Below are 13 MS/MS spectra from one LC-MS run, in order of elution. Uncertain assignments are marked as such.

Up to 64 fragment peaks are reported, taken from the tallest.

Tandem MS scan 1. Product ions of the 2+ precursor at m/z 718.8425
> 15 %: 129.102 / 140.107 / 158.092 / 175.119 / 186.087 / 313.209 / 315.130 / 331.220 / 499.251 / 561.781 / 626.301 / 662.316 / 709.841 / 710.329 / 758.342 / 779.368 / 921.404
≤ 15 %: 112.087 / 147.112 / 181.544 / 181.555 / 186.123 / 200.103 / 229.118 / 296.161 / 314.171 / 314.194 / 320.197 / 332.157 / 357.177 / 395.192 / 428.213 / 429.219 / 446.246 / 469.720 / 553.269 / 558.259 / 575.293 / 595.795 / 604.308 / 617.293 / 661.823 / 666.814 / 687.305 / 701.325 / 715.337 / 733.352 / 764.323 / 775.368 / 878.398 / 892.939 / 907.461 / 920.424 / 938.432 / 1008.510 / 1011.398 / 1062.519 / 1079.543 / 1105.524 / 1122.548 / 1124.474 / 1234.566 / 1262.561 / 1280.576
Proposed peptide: NAEK(prop)YAEEDRR
Probability: 90%
Runners-up: n/a
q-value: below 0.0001
From protein: Stress-70 protein, mitochondrial (HSPA9, P38646)
Annotation:
  175.12 y1
  331.22 y2
  446.25 y3
  575.29 y4
  775.37 y6
  938.43 y7
  469.72 y7++
  1122.55 y8
  561.78 y8++
  626.30 y9++
  661.82 y10++
  186.09 b2
  315.13 b3
  499.25 b4
  662.32 b5
  733.35 b6
  1262.56 b10
  313.21 y2-H2O
  314.19 y2-NH3
  429.22 y3-NH3
  558.26 y4-NH3
  687.31 y5-NH3
  758.34 y6-NH3
  920.42 y7-H2O
  921.40 y7-NH3
  1105.52 y8-NH3
  553.27 y8-NH3++
  1234.57 y9-NH3
  617.29 y9-H2O++
  715.34 b6-H2O
  158.09 a2
  709.84 precursor-H2O++
  710.33 precursor-NH3++
  296.16 int. EK(prop)-H2O
  314.17 int. EK(prop)
  112.09 imm. R-NH3

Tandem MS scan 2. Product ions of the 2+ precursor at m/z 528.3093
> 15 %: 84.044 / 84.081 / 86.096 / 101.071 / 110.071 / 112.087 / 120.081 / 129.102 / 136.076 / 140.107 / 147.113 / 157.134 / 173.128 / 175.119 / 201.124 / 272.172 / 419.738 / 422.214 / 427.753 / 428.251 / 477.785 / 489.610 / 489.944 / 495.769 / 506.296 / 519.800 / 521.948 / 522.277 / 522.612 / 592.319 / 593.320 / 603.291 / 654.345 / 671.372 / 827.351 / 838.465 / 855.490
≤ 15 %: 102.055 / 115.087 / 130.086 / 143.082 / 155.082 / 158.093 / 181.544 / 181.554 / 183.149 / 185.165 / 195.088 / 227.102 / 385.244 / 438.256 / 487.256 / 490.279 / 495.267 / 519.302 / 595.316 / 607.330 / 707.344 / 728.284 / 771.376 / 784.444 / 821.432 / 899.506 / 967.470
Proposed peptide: TVK(prop)GWRPR
Probability: 90%
Runners-up: n/a
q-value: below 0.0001
From protein: U1 small nuclear ribonucleoprotein 70 kDa (SNRNP70, P08621)
Annotation:
  175.12 y1
  272.17 y2
  671.37 y5
  855.49 y6
  428.25 y6++
  477.79 y7++
  201.12 b2
  385.24 b3
  784.44 b6
  158.09 y1-NH3
  654.35 y5-NH3
  838.47 y6-NH3
  419.74 y6-NH3++
  173.13 a2
  519.30 precursor-H2O++
  519.80 precursor-NH3++
  112.09 imm. R-NH3

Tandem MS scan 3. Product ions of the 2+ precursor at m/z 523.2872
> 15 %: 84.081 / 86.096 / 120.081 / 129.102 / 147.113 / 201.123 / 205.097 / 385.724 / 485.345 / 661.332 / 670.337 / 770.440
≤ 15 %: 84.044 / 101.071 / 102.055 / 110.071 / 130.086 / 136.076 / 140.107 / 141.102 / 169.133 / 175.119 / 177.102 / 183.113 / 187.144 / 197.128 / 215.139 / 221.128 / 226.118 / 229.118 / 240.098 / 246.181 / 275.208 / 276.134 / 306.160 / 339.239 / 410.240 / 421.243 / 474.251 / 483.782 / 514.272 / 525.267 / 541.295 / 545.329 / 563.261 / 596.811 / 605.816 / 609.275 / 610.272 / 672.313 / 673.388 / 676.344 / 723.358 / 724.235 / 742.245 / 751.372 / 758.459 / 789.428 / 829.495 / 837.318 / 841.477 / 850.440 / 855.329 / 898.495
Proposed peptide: FGAPQK(prop)DVK
Probability: 90%
Runners-up: n/a
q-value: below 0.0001
From protein: Trifunctional enzyme subunit alpha, mitochondrial (HADHA, P40939)
Annotation:
  147.11 y1
  246.18 y2
  545.33 y4
  673.39 y5
  770.44 y6
  385.72 y6++
  841.48 y7
  421.24 y7++
  898.50 y8
  205.10 b2
  276.13 b3
  129.10 y1-H2O
  130.09 y1-NH3
  177.10 a2
  226.12 int. GAP
  410.24 int. PQK(prop)
  525.27 int. PQK(prop)D
  84.04 imm. Q-NH3
  84.08 imm. K-NH3
  101.07 imm. Q
  120.08 imm. F

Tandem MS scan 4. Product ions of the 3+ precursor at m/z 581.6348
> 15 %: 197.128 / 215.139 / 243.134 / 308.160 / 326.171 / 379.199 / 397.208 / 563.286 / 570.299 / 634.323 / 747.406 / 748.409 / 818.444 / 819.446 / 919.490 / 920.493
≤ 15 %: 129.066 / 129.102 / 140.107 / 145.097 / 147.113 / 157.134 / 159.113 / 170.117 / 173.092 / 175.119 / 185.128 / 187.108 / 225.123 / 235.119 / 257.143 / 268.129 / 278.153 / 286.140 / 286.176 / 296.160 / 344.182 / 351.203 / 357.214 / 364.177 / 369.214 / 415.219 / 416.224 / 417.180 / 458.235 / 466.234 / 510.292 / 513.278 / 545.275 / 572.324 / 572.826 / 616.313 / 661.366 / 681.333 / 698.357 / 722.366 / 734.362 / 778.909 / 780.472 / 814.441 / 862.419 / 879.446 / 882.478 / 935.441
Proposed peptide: SVLGEADQ(deam)KGSLVAPDR
Probability: 35%
Runners-up: anything else, probability 65%
Annotation:
  175.12 y1
  458.24 y4
  814.44 y8
  187.11 b2
  357.21 b4
  159.11 a2

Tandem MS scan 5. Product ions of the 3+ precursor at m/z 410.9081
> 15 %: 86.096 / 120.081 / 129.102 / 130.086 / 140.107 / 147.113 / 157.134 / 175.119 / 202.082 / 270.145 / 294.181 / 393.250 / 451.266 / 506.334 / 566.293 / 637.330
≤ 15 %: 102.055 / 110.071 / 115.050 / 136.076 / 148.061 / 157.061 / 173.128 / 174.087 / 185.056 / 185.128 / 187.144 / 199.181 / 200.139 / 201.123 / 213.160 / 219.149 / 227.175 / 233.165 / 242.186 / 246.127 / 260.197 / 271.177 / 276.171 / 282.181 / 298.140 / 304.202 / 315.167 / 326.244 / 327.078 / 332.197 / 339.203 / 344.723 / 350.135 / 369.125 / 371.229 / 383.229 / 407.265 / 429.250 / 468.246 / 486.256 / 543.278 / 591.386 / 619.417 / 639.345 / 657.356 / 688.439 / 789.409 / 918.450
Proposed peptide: KLEDGPK(prop)FLK
Probability: 90%
Runners-up: n/a
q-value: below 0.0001
Annotation:
  147.11 y1
  260.20 y2
  407.27 y3
  591.39 y4
  688.44 y5
  344.72 y5++
  242.19 b2
  371.23 b3
  486.26 b4
  543.28 b5
  129.10 y1-H2O
  130.09 y1-NH3
  468.25 b4-H2O
  339.20 int. GPK(prop)
  429.25 int. PK(prop)F
  86.10 imm. L/I
  102.06 imm. E
  120.08 imm. F

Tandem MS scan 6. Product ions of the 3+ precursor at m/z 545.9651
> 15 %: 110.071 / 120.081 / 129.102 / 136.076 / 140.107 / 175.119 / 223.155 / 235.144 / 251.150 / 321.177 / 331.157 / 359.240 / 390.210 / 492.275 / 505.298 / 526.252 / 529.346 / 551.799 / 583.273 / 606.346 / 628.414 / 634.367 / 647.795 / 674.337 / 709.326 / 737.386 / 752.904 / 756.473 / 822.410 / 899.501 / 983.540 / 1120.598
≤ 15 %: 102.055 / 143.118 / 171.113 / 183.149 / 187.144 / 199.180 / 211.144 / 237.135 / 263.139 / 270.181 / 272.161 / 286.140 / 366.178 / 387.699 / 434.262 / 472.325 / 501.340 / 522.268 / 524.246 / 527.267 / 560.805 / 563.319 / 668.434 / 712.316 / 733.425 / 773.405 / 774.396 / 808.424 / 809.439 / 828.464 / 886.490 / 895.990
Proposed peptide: KLLEK(prop)C(cam)AMTALSSK
Probability: 40%
Runners-up: anything else, probability 60%
Annotation:
  321.18 y3
  434.26 y4
  505.30 y5
  606.35 y6
  737.39 y7
  808.42 y8
  668.43 b5
  828.46 b6
  899.50 b7
  129.10 y1-H2O
  102.06 imm. E

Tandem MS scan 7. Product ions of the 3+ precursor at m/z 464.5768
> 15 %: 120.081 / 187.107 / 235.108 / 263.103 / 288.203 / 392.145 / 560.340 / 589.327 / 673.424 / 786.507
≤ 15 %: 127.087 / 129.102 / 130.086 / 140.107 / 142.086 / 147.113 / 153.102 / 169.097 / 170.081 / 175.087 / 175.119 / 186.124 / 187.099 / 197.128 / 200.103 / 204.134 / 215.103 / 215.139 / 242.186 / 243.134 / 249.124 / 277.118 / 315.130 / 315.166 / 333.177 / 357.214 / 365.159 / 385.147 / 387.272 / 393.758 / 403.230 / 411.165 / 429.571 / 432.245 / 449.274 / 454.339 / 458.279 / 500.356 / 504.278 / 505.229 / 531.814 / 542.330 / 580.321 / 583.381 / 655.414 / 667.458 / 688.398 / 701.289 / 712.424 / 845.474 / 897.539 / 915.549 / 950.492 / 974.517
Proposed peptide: EIAQDFK(prop)TDLR
Probability: 40%
Runners-up: anything else, probability 60%
Annotation:
  175.12 y1
  288.20 y2
  403.23 y3
  504.28 y4
  688.40 y5
  950.49 y7
  243.13 b2
  215.14 a2
  120.08 imm. F

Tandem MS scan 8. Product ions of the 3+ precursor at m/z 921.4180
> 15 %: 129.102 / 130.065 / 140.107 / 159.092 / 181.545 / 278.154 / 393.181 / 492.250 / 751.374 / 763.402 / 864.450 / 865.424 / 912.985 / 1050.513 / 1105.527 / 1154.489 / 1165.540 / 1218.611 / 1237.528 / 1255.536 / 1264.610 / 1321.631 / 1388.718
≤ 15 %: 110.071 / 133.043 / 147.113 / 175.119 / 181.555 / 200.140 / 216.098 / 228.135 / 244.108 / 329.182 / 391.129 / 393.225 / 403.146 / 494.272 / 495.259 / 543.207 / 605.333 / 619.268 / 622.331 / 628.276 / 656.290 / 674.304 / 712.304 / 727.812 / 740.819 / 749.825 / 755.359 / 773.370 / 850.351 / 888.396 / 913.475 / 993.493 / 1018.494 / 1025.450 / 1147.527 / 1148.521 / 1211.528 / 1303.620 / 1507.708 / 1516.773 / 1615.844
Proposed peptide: AK(prop)HTQENC(cam)ETWGVN(deam)GETGTLVDMK
Probability: 90%
Runners-up: n/a
From protein: T-complex protein 1 subunit gamma (CCT3, P49368)
Annotation:
  147.11 y1
  278.15 y2
  393.18 y3
  492.25 y4
  605.33 y5
  763.40 y7
  864.45 y8
  993.49 y9
  1050.51 y10
  1165.54 y11
  1264.61 y12
  1321.63 y13
  1507.71 y14
  393.23 b3
  494.27 b4
  622.33 b5
  751.37 b6
  865.42 b7
  1025.45 b8
  1154.49 b9
  1255.54 b10
  628.28 b10++
  749.83 b12++
  129.10 y1-H2O
  1147.53 y11-H2O
  1148.52 y11-NH3
  1303.62 y13-H2O
  1237.53 b10-H2O
  619.27 b10-H2O++
  712.30 b11-H2O++
  740.82 b12-H2O++
  244.11 int. WG
  391.13 int. C(cam)ET
  403.15 int. N(deam)GET
  110.07 imm. H
  133.04 imm. C(cam)
  159.09 imm. W

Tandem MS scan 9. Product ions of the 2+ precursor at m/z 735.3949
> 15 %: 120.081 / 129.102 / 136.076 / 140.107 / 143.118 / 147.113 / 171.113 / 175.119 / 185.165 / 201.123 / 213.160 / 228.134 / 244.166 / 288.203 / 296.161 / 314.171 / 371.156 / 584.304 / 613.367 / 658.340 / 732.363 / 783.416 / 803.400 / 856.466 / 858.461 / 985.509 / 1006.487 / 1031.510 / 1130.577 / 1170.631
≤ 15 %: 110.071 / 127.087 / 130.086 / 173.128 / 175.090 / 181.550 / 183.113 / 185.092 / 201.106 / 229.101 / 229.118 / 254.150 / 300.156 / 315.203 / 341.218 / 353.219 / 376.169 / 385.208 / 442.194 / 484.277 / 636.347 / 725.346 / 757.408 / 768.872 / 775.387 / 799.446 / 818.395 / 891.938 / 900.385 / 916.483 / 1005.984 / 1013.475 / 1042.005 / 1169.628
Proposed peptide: VAEK(prop)EGWPLDIR at M+1
Probability: 90%
Runners-up: n/a
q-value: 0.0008
From protein: Aconitate hydratase, mitochondrial (ACO2, Q99798)
Annotation:
  175.12 y1
  288.20 y2
  613.37 y5
  799.45 y6
  856.47 y7
  985.51 y8
  1169.63 y9
  171.11 b2
  300.16 b3
  484.28 b4
  143.12 a2
  385.21 int. AEK(prop)
  1170.63 y9 isotope

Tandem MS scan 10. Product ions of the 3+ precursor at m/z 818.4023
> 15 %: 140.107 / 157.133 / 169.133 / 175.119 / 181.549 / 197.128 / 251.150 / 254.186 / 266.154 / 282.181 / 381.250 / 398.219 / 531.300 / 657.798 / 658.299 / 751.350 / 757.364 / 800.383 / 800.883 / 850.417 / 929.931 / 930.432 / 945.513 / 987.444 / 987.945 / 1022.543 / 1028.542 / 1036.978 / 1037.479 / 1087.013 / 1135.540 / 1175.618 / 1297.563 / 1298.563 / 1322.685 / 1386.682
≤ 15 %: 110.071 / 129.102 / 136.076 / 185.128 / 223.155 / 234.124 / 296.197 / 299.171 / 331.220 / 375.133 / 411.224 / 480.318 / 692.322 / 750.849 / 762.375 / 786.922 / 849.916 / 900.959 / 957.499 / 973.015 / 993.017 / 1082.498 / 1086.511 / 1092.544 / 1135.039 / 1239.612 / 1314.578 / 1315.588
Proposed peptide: K(prop)PVVDC(cam)VVSVPC(cam)FYTDAERR
Probability: 80%
Runners-up: (prop)-KPVVDC(cam)VVSVPC(cam)FYTDAERR, probability 10%
From protein: Heat shock 70 kDa protein 4 (HSPA4, P34932)
Annotation, taking the likeliest candidate:
  175.12 y1
  331.22 y2
  531.30 y4
  266.15 y4++
  1314.58 y10
  657.80 y10++
  750.85 y12++
  800.38 y13++
  849.92 y14++
  929.93 y15++
  987.44 y16++
  1036.98 y17++
  1086.51 y18++
  1135.04 y19++
  282.18 b2
  381.25 b3
  480.32 b4
  1297.56 y10-NH3
  157.13 a1
  254.19 a2
  296.20 int. PVV
  375.13 int. VDC(cam)
  411.22 int. PVVD
  136.08 imm. Y
  658.30 y10++ isotope
  800.88 y13++ isotope
  850.42 y14++ isotope
  1298.56 y10-NH3 isotope
  1315.59 y10 isotope

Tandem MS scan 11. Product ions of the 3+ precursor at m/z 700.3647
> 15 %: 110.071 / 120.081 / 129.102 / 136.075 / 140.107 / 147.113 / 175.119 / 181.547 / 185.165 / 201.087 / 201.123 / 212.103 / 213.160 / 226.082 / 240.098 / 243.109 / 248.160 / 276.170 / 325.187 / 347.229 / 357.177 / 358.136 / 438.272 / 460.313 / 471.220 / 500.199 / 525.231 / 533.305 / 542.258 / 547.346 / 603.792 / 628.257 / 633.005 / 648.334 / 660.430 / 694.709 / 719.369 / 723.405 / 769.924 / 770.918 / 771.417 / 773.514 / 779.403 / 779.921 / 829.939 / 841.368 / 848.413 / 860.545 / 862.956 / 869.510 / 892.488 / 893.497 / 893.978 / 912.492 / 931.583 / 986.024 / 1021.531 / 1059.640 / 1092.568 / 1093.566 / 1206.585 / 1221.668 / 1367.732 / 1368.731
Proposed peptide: PGGLLLGDVAPNFEAN(deam)TTVGR
Probability: 98%
Runners-up: n/a
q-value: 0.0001
From protein: Peroxiredoxin-6 (PRDX6, P30041)
Annotation:
  175.12 y1
  533.31 y5
  648.33 y6
  719.37 y7
  848.41 y8
  1206.59 y11
  603.79 y11++
  212.10 b3
  325.19 b4
  438.27 b5
  723.41 b8
  120.08 imm. F

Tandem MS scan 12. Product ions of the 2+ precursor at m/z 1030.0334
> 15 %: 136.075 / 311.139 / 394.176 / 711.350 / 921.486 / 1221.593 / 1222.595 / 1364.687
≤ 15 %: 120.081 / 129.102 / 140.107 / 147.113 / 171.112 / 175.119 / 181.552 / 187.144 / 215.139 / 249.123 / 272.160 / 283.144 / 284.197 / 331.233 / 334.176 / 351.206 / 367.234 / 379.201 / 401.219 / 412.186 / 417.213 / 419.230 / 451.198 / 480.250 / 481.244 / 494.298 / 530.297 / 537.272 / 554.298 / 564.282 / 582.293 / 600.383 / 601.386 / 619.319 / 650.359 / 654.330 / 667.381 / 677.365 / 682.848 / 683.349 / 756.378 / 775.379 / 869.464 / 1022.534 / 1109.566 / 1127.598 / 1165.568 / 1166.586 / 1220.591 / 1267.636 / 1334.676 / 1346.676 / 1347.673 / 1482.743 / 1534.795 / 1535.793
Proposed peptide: YFTLGLPTGSTPLGC(cam)YK(prop)K
Probability: 90%
Runners-up: n/a
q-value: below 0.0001
Annotation:
  147.11 y1
  331.23 y2
  494.30 y3
  654.33 y4
  711.35 y5
  921.49 y7
  1022.53 y8
  1109.57 y9
  1166.59 y10
  1267.64 y11
  1364.69 y12
  682.85 y12++
  1534.80 y14
  311.14 b2
  412.19 b3
  582.29 b5
  129.10 y1-H2O
  1346.68 y12-H2O
  1347.67 y12-NH3
  394.18 b3-H2O
  564.28 b5-H2O
  677.37 b6-H2O
  283.14 a2
  554.30 a5
  171.11 int. LG
  187.14 int. TL-CO
  215.14 int. TL
  249.12 int. FT
  272.16 int. TLG
  284.20 int. LGL
  419.23 int. FTLG
  775.38 int. PLGC(cam)YK(prop)
  120.08 imm. F
  136.08 imm. Y
  683.35 y12++ isotope
  1535.79 y14 isotope

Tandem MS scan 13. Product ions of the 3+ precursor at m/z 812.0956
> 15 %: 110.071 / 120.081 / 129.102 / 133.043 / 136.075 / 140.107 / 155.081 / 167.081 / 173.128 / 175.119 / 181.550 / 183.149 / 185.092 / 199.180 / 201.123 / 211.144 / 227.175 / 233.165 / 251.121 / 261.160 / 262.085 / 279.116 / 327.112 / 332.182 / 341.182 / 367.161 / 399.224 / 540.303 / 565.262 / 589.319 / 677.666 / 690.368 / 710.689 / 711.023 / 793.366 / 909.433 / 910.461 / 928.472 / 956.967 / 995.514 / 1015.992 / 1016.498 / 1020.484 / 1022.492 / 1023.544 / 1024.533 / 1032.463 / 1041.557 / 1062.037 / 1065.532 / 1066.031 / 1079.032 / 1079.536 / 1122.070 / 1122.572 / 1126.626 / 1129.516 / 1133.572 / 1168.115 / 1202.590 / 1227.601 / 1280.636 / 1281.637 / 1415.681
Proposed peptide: QATTIIADNIIFLSDQTKEK(prop)E
Probability: 40%
Runners-up: anything else, probability 60%
Annotation:
  332.18 y2
  589.32 y4
  690.37 y5
  1020.48 y8
  1133.57 y9
  1280.64 y10
  928.47 b9
  1041.56 b10
  910.46 b9-H2O
  1023.54 b10-H2O
  1024.53 b10-NH3
  120.08 imm. F
  1281.64 y10 isotope

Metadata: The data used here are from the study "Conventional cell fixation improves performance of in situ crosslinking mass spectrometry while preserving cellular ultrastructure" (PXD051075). Species listed for the study: Escherichia coli and Homo sapiens. The study tests whether pre-fixing cells with 4% formaldehyde, optionally followed by Triton X-100 permeabilization, preserves cell structure and improves in situ protein labeling and crosslinking for crosslinking mass spectrometry. These runs are monovalent NHS-ester labeling experiments in A549 lung carcinoma cells, comparing live cells with formaldehyde-fixed and fixed plus permeabilized cells, to measure the percent of the proteome labeled. Experimental condition: strain: A549; material: cells; treatment: no fixation; dose: 1 mM labeling reagent; time: 30 min labeling; medium: Ham's F-12K with 10% FBS. For digestion, trypsin was used. Tandem mass spectra were obtained on Orbitrap Eclipse by means of HCD fragmentation.